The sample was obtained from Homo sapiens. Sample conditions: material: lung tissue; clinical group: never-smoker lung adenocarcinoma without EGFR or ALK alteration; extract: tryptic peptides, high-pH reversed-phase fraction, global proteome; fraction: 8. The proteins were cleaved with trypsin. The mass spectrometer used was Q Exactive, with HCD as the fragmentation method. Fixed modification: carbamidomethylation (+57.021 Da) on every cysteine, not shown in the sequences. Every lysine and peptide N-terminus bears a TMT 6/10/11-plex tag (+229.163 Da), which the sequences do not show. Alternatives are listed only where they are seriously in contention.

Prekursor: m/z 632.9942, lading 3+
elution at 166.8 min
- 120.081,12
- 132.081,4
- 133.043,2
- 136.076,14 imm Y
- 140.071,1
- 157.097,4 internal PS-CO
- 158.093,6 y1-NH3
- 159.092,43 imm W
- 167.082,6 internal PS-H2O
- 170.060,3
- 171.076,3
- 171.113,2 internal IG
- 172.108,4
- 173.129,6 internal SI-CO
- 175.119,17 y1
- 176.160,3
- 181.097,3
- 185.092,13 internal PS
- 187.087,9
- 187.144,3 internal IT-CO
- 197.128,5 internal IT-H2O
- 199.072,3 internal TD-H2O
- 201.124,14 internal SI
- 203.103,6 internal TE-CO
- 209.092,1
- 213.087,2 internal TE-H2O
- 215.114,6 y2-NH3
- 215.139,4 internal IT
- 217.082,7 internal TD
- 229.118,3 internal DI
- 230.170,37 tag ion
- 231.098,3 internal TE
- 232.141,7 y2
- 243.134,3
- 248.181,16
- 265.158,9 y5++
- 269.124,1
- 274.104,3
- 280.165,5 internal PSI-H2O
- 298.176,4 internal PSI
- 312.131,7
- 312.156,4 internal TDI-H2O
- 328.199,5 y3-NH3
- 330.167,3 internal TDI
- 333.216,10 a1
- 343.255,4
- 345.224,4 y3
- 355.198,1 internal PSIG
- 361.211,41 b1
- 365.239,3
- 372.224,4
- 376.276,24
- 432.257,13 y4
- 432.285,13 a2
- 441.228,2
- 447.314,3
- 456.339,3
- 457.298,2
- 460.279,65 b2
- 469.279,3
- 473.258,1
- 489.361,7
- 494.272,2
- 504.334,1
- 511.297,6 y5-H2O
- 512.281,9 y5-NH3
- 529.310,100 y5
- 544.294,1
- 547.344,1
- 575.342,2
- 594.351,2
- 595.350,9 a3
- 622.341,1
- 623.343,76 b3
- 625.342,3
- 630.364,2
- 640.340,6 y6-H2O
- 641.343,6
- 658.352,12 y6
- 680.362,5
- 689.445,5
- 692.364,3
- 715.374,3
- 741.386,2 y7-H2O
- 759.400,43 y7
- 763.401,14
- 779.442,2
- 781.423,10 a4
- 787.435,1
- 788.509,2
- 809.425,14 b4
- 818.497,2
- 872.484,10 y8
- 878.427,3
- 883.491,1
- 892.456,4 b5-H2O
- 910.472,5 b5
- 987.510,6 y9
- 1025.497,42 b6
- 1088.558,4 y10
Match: MVYWTDITEPSIGR (0.99)
Molecular formula: C83[13C]4H134N19[15N]O25S
Monoisotopic mass: 1895.9654 Da
Protein: Nidogen-1 (NID1, P14543)
Residues: 991-1004
Taxon: Homo sapiens
Observed mass: 1895.961 Da
Order not shown by the fragments: none